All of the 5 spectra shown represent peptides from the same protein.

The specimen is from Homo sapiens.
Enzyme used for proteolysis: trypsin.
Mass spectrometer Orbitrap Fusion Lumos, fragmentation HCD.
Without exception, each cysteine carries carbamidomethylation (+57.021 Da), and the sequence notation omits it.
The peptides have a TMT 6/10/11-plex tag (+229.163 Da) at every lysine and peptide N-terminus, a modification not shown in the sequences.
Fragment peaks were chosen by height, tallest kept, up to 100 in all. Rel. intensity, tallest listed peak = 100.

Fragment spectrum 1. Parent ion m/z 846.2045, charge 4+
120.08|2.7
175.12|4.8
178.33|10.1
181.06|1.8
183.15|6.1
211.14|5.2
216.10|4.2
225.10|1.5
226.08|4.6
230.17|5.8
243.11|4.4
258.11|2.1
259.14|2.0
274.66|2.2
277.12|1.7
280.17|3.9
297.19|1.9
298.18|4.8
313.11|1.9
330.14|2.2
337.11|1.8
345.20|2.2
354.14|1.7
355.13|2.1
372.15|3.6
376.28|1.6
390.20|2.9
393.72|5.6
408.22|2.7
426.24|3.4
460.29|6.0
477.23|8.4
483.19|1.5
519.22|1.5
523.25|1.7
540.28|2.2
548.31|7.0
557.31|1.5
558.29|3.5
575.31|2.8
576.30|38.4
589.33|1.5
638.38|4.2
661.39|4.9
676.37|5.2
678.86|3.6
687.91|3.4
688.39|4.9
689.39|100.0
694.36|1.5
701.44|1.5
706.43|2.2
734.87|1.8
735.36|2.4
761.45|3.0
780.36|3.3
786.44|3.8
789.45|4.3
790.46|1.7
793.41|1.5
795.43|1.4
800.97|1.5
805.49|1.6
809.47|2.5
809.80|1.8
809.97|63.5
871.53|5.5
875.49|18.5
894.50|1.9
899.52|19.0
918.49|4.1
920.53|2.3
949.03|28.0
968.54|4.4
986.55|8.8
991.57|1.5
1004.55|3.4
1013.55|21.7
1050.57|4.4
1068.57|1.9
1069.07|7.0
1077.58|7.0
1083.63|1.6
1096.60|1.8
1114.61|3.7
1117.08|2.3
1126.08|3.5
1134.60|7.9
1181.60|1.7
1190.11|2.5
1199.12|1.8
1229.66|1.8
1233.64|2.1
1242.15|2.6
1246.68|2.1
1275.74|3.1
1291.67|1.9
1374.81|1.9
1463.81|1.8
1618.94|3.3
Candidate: CSVLPLSQNQEFMPFVKELSEALTR
Confidence in the match: 0.99
Annotated peaks: 689.39 b4, 809.97 y12++, 576.30 b3, 949.03 y14++, 1013.55 y15++, 899.52 b6, 875.49 y13++, 986.55 b7, 477.23 b2, 1134.60 y17++, 1069.07 y16-NH3++, 1077.58 y16++, 548.31 a3, 183.15 internal-LP-CO, 460.29 y4, 230.17 cleaved tag, 871.53 a6, 676.37 y6, 211.14 internal-LP, 661.39 a4, 298.18 internal-PLS, 175.12 y1, 243.11 internal-QN, 968.54 b7-H2O, 789.45 y7, 638.38 y9++, 216.10 internal-SQ, 918.49 y8, 280.17 internal-PLS-H2O, 786.44 b5, 1114.61 b8, 372.15 internal-NQE, 558.29 b3-H2O, 1126.08 y17-NH3++, 687.91 y10++, 1004.55 y15-H2O++, 426.24 internal-PLSQ, 1618.94 y12, 1275.74 y9, 761.45 y11++, 390.20 b1, 120.08 Imm-F, 1242.15 y19++, 1190.11 y18-NH3++, 540.28 internal-PLSQN, 330.14 internal-SQN, 1233.64 y19-NH3++, 258.11 internal-QE, 259.14 y2-NH3, 1068.57 y16-H2O++, 1374.81 y10, 1096.60 b8-H2O, 354.14 internal-NQE-H2O, 277.12 internal-EF, 589.33 y5, 800.97 y12-H2O++, 519.22 internal-NQEF

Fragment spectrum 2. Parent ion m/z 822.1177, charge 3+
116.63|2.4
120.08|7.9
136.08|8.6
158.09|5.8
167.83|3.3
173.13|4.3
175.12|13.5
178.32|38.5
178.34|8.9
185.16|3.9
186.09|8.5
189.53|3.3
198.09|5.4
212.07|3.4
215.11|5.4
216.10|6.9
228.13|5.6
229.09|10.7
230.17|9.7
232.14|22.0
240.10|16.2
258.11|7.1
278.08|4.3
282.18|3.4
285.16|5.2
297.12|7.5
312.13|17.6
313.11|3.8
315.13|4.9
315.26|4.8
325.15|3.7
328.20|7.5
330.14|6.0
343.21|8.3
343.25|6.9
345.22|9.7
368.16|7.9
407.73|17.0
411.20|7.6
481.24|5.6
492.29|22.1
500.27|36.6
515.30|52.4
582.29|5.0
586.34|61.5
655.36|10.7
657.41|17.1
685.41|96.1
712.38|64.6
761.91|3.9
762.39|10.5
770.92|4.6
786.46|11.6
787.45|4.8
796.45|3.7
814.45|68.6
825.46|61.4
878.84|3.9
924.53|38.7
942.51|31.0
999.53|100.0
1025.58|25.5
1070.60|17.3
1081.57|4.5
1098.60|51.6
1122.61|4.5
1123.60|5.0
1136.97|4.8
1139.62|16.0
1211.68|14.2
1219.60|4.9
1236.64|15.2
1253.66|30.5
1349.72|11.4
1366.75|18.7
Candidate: LGDAVEQGVINNTVLGYFIGR
Confidence in the match: 0.99
Annotated peaks: 999.53 b8, 685.41 b5, 814.45 b6, 712.38 y6, 586.34 b4, 825.46 y7, 515.30 b3, 1098.60 b9, 924.53 y8, 942.51 b7, 1253.66 y11, 1025.58 y9, 492.29 y4, 232.14 y2, 1366.75 y12, 312.13 internal-NNT-H2O, 1070.60 a9, 657.41 a5, 240.10 internal-EQ-H2O, 1139.62 y10, 1236.64 y11-NH3, 1211.68 b10, 175.12 y1, 786.46 a6, 1349.72 y12-NH3, 229.09 internal-NN, 655.36 y5, 345.22 y3, 230.17 cleaved tag, 136.08 Imm-Y, 186.09 internal-QG, 120.08 Imm-F, 297.12 internal-EQG-H2O, 328.20 y3-NH3, 258.11 internal-EQ, 216.10 internal-NT, 343.25 b1, 330.14 internal-NNT, 158.09 y1-NH3, 228.13 internal-IN, 481.24 internal-LGYF, 198.09 internal-NT-H2O, 215.11 y2-NH3, 285.16 internal-QGV, 315.13 internal-EQG, 315.26 a1, 1081.57 b9-NH3

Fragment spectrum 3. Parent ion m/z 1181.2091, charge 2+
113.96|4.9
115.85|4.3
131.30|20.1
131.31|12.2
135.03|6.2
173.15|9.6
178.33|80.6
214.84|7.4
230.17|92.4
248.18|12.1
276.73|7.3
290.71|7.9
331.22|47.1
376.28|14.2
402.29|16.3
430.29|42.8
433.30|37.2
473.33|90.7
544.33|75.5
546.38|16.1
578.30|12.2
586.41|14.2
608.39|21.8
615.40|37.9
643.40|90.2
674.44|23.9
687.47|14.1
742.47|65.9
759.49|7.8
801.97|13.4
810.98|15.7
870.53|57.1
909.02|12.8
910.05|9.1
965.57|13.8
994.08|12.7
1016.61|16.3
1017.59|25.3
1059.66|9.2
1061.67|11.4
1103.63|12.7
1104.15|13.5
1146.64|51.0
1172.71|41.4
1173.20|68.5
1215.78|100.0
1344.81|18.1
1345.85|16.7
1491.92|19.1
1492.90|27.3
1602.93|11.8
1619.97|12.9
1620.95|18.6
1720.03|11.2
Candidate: TVNVVQFEPSKGAIGK
Confidence in the match: 0.99
Annotated peaks: 1215.78 y8, 230.17 cleaved tag, 643.40 b4, 544.33 b3, 1173.20 precursor-NH3++ 13C, 742.47 b5, 870.53 b6, 1146.64 b8, 331.22 b1, 430.29 b2, 1172.71 precursor-NH3++, 615.40 a4, 433.30 y2, 1017.59 b7, 674.44 y5, 608.39 y8++, 402.29 a2, 546.38 y3, 376.28 y1, 801.97 y11-NH3++, 1602.93 y11-NH3

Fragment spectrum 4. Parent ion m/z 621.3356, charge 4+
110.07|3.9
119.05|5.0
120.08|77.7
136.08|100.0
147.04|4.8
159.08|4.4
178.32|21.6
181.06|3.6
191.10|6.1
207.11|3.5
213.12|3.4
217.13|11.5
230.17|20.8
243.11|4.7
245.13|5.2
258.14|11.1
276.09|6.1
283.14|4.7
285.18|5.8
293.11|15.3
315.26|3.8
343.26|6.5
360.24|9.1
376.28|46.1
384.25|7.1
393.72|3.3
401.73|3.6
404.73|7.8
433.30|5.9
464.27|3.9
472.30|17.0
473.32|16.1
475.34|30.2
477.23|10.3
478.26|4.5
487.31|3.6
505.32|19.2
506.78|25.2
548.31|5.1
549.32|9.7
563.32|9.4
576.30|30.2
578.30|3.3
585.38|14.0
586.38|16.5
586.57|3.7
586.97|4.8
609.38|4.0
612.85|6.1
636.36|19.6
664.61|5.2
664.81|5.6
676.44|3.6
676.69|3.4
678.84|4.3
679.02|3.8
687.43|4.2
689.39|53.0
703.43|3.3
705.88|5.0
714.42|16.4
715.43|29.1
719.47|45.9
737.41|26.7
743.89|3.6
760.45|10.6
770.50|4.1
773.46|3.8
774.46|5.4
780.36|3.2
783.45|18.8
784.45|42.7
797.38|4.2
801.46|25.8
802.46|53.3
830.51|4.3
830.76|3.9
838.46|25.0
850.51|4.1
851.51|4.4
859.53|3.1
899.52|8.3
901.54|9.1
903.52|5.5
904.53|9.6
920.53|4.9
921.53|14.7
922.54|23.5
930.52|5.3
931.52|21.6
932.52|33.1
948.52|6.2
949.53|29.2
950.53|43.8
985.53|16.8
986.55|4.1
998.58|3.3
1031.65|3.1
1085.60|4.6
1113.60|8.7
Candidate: CSVLPLSQNQEFMPFVK
Confidence in the match: 0.99
Annotated peaks: 120.08 Imm-F, 689.39 b4, 376.28 y1, 719.47 y4, 475.34 y2, 576.30 b3, 230.17 cleaved tag, 477.23 b2, 360.24 y4++, 899.52 b6, 548.31 a3, 851.51 y5 13C, 850.51 y5, 986.55 b7

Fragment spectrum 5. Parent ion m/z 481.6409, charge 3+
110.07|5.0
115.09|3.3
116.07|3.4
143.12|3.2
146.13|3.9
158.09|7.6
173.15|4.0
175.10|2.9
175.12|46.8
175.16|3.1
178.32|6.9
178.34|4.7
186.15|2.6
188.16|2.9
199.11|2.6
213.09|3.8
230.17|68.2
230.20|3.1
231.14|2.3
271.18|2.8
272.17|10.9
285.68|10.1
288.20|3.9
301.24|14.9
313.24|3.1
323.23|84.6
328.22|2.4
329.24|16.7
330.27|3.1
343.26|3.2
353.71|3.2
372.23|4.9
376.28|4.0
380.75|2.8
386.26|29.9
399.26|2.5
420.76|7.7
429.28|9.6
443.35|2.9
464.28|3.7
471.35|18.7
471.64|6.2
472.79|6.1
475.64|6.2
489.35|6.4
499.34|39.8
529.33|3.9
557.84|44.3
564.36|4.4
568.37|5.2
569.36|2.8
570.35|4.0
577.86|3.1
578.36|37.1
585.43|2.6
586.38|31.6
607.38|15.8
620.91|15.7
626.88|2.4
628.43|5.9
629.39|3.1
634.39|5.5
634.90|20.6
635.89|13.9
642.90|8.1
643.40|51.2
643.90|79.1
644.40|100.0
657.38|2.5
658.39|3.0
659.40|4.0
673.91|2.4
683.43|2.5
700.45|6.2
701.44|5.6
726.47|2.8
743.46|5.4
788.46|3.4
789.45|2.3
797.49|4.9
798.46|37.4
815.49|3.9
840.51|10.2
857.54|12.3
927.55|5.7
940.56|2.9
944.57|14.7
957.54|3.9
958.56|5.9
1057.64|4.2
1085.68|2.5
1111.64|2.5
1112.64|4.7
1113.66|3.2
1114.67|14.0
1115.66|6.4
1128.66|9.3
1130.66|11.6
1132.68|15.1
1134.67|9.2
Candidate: VGISPDKLR
Confidence in the match: 0.99
Annotated peaks: 323.23 y3++, 230.17 cleaved tag, 175.12 y1, 557.84 y8++, 499.34 b3, 798.46 b6, 578.36 b7++, 586.38 b4, 386.26 b2, 471.35 a3, 329.24 b1, 301.24 a1, 944.57 y6, 1114.67 y8, 857.54 y5, 840.51 y5-NH3, 429.28 y5++, 420.76 y5-NH3++, 158.09 y1-NH3, 475.64 precursor-H2O+++, 472.79 y6++, 628.43 y3-NH3, 927.55 y6-NH3, 743.46 y4-NH3, 568.37 b4-H2O, 372.23 y4-NH3++, 570.35 internal-PDK, 288.20 y2, 529.33 y7++, 213.09 internal-PD, 464.28 y6-NH3++, 569.36 b7-H2O++, 380.75 y4++, 271.18 y2-NH3, 657.38 internal-SPDK, 683.43 b5

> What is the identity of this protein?
Glycine--tRNA ligase (GARS1, P41250).

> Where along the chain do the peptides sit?
LGDAVEQGVINNTVLGYFIGR (392-412), VGISPDKLR (420-428), TVNVVQFEPSKGAIGK (491-506), CSVLPLSQNQEFMPFVK (616-632), CSVLPLSQNQEFMPFVKELSEALTR (616-640).

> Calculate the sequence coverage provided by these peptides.
Sequence coverage is 10% (71 of 739 residues).